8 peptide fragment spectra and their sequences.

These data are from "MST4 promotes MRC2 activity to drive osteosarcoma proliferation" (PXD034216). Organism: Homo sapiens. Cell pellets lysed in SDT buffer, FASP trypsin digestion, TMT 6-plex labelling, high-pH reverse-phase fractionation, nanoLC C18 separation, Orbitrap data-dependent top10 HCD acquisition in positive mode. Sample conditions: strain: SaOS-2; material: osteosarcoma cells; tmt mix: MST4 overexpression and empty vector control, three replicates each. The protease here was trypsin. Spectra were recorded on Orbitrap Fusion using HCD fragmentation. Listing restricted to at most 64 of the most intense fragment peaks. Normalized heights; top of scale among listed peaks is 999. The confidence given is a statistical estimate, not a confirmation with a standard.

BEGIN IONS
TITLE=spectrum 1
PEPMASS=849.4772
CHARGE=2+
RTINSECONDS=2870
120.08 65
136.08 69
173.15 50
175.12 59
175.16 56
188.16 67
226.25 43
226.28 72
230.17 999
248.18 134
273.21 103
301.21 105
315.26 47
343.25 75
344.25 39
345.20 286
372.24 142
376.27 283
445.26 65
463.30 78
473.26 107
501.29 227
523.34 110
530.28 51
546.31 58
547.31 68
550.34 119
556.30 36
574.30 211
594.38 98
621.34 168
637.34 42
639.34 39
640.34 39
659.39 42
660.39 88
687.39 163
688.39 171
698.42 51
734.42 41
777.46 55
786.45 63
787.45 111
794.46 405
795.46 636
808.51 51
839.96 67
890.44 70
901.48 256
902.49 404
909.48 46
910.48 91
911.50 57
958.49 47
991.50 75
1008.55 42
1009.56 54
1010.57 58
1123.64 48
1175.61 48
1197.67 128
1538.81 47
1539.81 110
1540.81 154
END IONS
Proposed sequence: [TMT6plex]-AAEPYETIAFK[TMT6plex], confident, 99%
Modified residues: a TMT 6/10/11-plex tag on the N-terminus and a TMT 6/10/11-plex tag on K11 | Monoisotopic mass: 1696.9442 Da | Share of listed intensity explained: 33% | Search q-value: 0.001 | From protein: Splicing factor 3A subunit 2 (SF3A2, Q15428) | Location: 172-182 | Organism: Homo sapiens | Precursor neutral mass: 1696.940 Da | Cleavage: one end was not made by the enzyme
What each peak is:
120.08,immonium F
136.08,immonium Y
230.17,intact tag
273.21,a_1
301.21,b_1
344.25,a_2
372.24,b_2
376.27,y_1
501.29,b_3
523.34,y_2
594.38,y_3
808.51,y_5
890.44,b_6
991.50,b_7
1175.61,b_9
1197.67,y_8

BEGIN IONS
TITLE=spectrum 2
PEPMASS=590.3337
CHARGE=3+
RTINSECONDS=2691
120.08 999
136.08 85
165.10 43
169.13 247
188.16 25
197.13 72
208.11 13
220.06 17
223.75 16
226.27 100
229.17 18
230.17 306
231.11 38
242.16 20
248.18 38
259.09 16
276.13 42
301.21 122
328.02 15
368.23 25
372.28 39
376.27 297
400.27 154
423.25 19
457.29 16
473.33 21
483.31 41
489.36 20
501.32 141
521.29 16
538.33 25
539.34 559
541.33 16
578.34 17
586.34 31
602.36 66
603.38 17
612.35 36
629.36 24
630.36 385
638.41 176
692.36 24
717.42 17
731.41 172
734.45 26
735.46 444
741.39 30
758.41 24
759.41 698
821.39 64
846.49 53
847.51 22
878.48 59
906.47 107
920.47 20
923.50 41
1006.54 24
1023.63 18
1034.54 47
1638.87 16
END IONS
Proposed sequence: [TMT6plex]-AVTEEFQPVYK[TMT6plex], confident, 99%
Modified residues: a TMT 6/10/11-plex tag on the N-terminus and a TMT 6/10/11-plex tag on K11 | Monoisotopic mass: 1767.9813 Da | Share of listed intensity explained: 86% | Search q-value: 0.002 | From protein: Integrin beta-1 (ITGB1, P05556) | Location: 336-346 | Organism: Homo sapiens | Precursor neutral mass: 1767.979 Da | Cleavage: one end was not made by the enzyme
What each peak is:
120.08,immonium F
136.08,immonium Y
169.13,int PV-CO
197.13,int PV
230.17,intact tag
259.09,int EE
276.13,int FQ
301.21,b_1
368.23,y_4^2+
372.28,a_2
376.27,y_1
400.27,b_2
473.33,a_3
483.31,b_3-H2O
501.32,b_3
539.34,y_2
612.35,b_4-H2O
630.36,b_4
638.41,y_3
731.41,a_5
735.46,y_4
741.39,b_5-H2O
759.41,b_5
846.49,y_5-NH3
878.48,a_6
906.47,b_6
1006.54,a_7
1034.54,b_7

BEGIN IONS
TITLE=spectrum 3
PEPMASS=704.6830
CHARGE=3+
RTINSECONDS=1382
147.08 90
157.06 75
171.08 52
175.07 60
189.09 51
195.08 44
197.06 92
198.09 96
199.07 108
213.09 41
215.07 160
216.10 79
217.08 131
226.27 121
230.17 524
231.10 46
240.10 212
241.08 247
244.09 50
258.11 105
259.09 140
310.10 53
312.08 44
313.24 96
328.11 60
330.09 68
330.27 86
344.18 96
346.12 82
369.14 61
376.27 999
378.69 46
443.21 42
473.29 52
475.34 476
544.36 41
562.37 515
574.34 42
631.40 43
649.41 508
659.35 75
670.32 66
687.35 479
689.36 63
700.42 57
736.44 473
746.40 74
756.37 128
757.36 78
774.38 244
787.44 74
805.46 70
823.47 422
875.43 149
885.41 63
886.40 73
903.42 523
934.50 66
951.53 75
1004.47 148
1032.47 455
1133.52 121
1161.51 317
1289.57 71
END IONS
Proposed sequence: [TMT6plex]-NDK[Succinyl]SEEEQSSSSVK[TMT6plex], probable, 90%
Modified residues: a TMT 6/10/11-plex tag on the N-terminus, succinylation on K3 and a TMT 6/10/11-plex tag on K14 | Monoisotopic mass: 2111.0272 Da | Share of listed intensity explained: 86% | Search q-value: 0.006 | From protein: Heterogeneous nuclear ribonucleoproteins C1/C2 (HNRNPC, P07910) | Location: 230-243 | Organism: Homo sapiens | Precursor neutral mass: 2111.027 Da
What each peak is:
147.08,int SS-CO
157.06,int SS-H2O
175.07,int SS
189.09,int SE-CO
198.09,int QS-H2O
199.07,int SE-H2O
216.10,int QS
217.08,int SE
230.17,intact tag
231.10,int EE-CO
240.10,int EQ-H2O
241.08,int EE-H2O
258.11,int EQ
259.09,int EE
328.11,int SEE-H2O
344.18,b_3^2+
346.12,int SEE
376.27,y_1
378.69,b_4-H2O^2+
443.21,b_5-H2O^2+
475.34,y_2
544.36,y_3-H2O
562.37,y_3
631.40,y_4-H2O
649.41,y_4
659.35,a_3
670.32,b_3-NH3
687.35,b_3
736.44,y_5
756.37,b_4-H2O
774.38,b_4
805.46,y_6-H2O
823.47,y_6
875.43,a_5
885.41,b_5-H2O
886.40,b_5-NH3
903.42,b_5
934.50,y_7-NH3
951.53,y_7
1004.47,a_6
1032.47,b_6
1133.52,a_7
1161.51,b_7
1289.57,b_8

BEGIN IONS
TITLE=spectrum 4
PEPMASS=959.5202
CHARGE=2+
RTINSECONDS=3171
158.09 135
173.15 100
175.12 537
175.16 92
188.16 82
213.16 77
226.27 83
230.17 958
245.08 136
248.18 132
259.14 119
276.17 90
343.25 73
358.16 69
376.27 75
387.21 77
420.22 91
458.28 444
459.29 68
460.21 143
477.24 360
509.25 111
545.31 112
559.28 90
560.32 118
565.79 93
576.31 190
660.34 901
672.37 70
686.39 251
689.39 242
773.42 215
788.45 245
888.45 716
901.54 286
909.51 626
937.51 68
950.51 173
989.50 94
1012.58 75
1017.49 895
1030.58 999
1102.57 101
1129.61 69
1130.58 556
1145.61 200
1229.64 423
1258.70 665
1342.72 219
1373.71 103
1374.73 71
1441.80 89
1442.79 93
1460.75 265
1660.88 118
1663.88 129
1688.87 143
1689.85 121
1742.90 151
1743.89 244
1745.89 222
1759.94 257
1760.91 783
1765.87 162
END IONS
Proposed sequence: [TMT6plex]-K[Succinyl]SDIDEIVLVGGSTR, probable, 90%
Modified residues: a TMT 6/10/11-plex tag on the N-terminus and succinylation on K1 | Monoisotopic mass: 1917.0258 Da | Share of listed intensity explained: 71% | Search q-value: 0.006 | From protein: Endoplasmic reticulum chaperone BiP (HSPA5, P11021) | Location: 353-367 | Organism: Homo sapiens | Precursor neutral mass: 1917.026 Da
What each peak is:
158.09,y_1-NH3
175.12,y_1
213.16,int IV
230.17,intact tag
245.08,int DE
259.14,y_2-NH3
276.17,y_2
358.16,int IDE
420.22,y_4
458.28,b_1
460.21,y_5-NH3
477.24,y_5
545.31,b_2
559.28,y_6-NH3
565.79,b_7^2+
576.31,y_6
660.34,b_3
672.37,y_7-NH3
689.39,y_7
773.42,b_4
788.45,y_8
888.45,b_5
901.54,y_9
950.51,parent-H2O^2+
989.50,a_6
1012.58,y_10-H2O
1017.49,b_6
1030.58,y_10
1102.57,a_7
1130.58,b_7
1145.61,y_11
1229.64,b_8
1258.70,y_12
1342.72,b_9
1373.71,y_13
1441.80,b_10
1460.75,y_14

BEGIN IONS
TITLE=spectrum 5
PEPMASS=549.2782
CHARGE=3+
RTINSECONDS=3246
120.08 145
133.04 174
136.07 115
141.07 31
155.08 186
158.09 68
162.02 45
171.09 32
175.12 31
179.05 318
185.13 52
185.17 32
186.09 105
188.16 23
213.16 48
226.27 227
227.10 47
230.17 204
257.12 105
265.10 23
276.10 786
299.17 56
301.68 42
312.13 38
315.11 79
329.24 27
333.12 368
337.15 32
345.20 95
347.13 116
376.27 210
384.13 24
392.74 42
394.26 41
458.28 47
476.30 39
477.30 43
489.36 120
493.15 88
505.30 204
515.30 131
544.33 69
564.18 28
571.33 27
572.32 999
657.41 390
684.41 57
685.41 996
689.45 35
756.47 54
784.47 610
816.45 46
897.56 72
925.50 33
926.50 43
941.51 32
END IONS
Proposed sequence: [TMT6plex]-DLGGIVLANAC[Carbamidomethyl]GPC[Carbamidomethyl], confident, 99%
Modified residues: a TMT 6/10/11-plex tag on the N-terminus, carbamidomethylation on C11 and carbamidomethylation on C14 | Monoisotopic mass: 1644.8167 Da | Share of listed intensity explained: 76% | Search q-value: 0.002 | From protein: Aconitate hydratase, mitochondrial (ACO2, Q99798) | Location: 438-451 | Organism: Homo sapiens | Precursor neutral mass: 1644.813 Da | Cleavage: one end was not made by the enzyme
What each peak is:
133.04,immonium C(cam)
155.08,int GP
158.09,int AN-CO
179.05,y_1
185.13,int LA
185.17,int IV-CO
186.09,int AN
213.16,int IV
230.17,intact tag
257.12,int ANA
276.10,y_2
299.17,int LAN
315.11,y_3-H2O
333.12,y_3
345.20,b_1
458.28,b_2
493.15,y_4
515.30,b_3
544.33,a_4
564.18,y_5
572.32,b_4
657.41,a_5
685.41,b_5
756.47,a_6
784.47,b_6
897.56,b_7

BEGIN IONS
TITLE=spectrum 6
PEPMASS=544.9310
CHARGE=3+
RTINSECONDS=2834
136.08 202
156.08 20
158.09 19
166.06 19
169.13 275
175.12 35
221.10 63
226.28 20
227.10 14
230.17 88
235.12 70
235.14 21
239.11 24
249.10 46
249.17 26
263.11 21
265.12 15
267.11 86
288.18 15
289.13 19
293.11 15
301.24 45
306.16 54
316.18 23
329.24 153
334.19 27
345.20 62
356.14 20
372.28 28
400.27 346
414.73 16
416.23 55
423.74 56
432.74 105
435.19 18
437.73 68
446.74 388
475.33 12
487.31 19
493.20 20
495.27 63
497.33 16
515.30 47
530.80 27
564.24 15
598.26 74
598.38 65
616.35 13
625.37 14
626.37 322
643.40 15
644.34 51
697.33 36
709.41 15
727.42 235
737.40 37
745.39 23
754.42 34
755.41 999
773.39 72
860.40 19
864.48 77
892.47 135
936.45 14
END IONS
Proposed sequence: [TMT6plex]-N[Deamidated]AVEEYVYEMR, confident, 99%
Modified residues: a TMT 6/10/11-plex tag on the N-terminus and deamidation on N1 | Monoisotopic mass: 1631.7704 Da | Share of listed intensity explained: 18% | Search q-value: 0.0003 | From protein: Heat shock 70 kDa protein 4 (HSPA4, P34932) | Location: 619-629 | Organism: Homo sapiens | Precursor neutral mass: 1631.771 Da
What each peak is:
136.08,immonium Y
158.09,y_1-NH3
175.12,y_1
230.17,intact tag
289.13,y_2-NH3
306.16,y_2
345.20,b_1
416.23,b_2
435.19,y_3
487.31,a_3
515.30,b_3
598.26,y_4
616.35,a_4
644.34,b_4
697.33,y_5
745.39,a_5
773.39,b_5
860.40,y_6
936.45,b_6

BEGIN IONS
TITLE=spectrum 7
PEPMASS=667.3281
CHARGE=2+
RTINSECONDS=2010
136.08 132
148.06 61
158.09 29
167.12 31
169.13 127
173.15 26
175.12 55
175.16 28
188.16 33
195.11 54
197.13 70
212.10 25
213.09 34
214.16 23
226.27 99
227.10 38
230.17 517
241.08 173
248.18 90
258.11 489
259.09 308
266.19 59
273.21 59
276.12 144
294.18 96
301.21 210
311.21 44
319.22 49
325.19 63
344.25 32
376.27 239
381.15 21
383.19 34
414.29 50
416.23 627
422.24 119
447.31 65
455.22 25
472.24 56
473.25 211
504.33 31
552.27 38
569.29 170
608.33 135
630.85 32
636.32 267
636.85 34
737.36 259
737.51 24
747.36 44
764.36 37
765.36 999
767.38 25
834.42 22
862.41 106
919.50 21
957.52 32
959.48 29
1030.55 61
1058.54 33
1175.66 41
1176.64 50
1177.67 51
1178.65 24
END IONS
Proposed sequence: [TMT6plex]-ADGYEPPVQE, confident, 99%
Modified residues: a TMT 6/10/11-plex tag on the N-terminus | Monoisotopic mass: 1332.6401 Da | Share of listed intensity explained: 76% | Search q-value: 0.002 | From protein: Small ribosomal subunit protein eS1 (RPS3A, P61247) | Location: 253-262 | Organism: Homo sapiens | Precursor neutral mass: 1332.642 Da | Cleavage: one end was not made by the enzyme
What each peak is:
136.08,immonium Y
148.06,y_1
167.12,int PP-CO
169.13,int PV-CO
195.11,int PP
197.13,int PV
227.10,int EP
230.17,intact tag
258.11,y_2-H2O
259.09,y_2-NH3
273.21,a_1
276.12,y_2
294.18,int PPV
301.21,b_1
325.19,int PVQ
416.23,b_2
422.24,int PPVQ
455.22,y_4-NH3
472.24,y_4
473.25,b_3
552.27,y_5-NH3
569.29,y_5
608.33,a_4
636.32,b_4
737.36,a_5
747.36,b_5-H2O
765.36,b_5
834.42,a_6
862.41,b_6
1058.54,b_8

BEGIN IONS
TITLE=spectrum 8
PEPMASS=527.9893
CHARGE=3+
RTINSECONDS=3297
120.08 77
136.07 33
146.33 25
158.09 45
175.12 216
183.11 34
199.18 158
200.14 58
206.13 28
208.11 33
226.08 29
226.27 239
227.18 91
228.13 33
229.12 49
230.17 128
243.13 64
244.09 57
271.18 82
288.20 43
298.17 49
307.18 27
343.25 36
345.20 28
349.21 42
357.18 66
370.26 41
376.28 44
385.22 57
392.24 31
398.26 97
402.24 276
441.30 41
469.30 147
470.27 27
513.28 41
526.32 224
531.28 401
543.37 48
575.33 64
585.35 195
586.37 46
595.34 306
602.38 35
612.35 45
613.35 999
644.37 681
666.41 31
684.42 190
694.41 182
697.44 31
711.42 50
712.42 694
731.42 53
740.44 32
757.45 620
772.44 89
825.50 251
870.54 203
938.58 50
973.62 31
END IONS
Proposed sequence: [TMT6plex]-PAAGSVILLENLR, confident, 99%
Modified residues: a TMT 6/10/11-plex tag on the N-terminus | Monoisotopic mass: 1580.9453 Da | Share of listed intensity explained: 83% | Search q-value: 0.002 | From protein: Phosphoglycerate kinase 1 (PGK1, P00558) | Location: 111-123 | Organism: Homo sapiens | Precursor neutral mass: 1580.946 Da | Cleavage: one end was not made by the enzyme
What each peak is:
158.09,y_1-NH3
175.12,y_1
199.18,int IL-CO
200.14,int NL-CO
226.08,int EN-H2O
227.18,int IL
228.13,int NL
230.17,intact tag
243.13,int LE
244.09,int EN
271.18,y_2-NH3
288.20,y_2
357.18,int LEN
370.26,a_2
385.22,y_3-NH3
398.26,b_2
402.24,y_3
441.30,a_3
469.30,b_3
513.28,y_4-H2O
526.32,b_4
531.28,y_4
585.35,a_5
595.34,b_5-H2O
613.35,b_5
644.37,y_5
684.42,a_6
694.41,b_6-H2O
712.42,b_6
757.45,y_6
825.50,b_7
870.54,y_7
938.58,b_8